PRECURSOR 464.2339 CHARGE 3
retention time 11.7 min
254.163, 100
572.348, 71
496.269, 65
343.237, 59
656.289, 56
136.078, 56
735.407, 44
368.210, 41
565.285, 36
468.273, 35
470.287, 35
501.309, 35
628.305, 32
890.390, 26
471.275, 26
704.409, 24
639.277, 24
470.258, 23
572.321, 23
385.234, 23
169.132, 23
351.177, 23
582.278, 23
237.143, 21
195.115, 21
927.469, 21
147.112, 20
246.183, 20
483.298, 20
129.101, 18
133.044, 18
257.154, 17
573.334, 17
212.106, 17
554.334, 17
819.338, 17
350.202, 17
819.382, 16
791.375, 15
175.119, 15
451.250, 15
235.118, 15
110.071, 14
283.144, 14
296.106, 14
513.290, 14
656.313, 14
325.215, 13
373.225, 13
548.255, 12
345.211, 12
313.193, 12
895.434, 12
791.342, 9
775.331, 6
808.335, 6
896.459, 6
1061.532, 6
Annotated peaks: y1 (147.112); y2 (246.183); y3 (343.237); y5 (501.309); y6 (572.348); y7 (735.407); y8 (895.434); b2 (254.163); b3 (368.210); b4 (496.269); b5 (656.289); b7 (890.390); y5-H2O (483.298); y6-H2O (554.334); b3-H2O (350.202); b3-NH3 (351.177); b5-NH3 (639.277); a4 (468.273); a5 (628.305); internal PN (212.106); immonium C(cam) (133.044); immonium Y (136.078)
Leading candidate: RPNQC[+57.0215]YAGTPVK, confident
Modified residues: carbamidomethylation on C5; Intensity explained: 57%; Bonds covered: 9 of 11; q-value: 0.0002; Precursor neutral mass: 1389.680 Da; Order not shown by the fragments: R1-P2, G8-T9

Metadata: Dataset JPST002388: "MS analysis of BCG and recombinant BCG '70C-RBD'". Recorded for this sample: organism: Mycobacterium bovis BCG; medium: Sauton medium; extract: SDS-PAGE gel band, in-gel trypsin digest. The enzyme used for digestion was trypsin. Measured on TripleTOF 5600.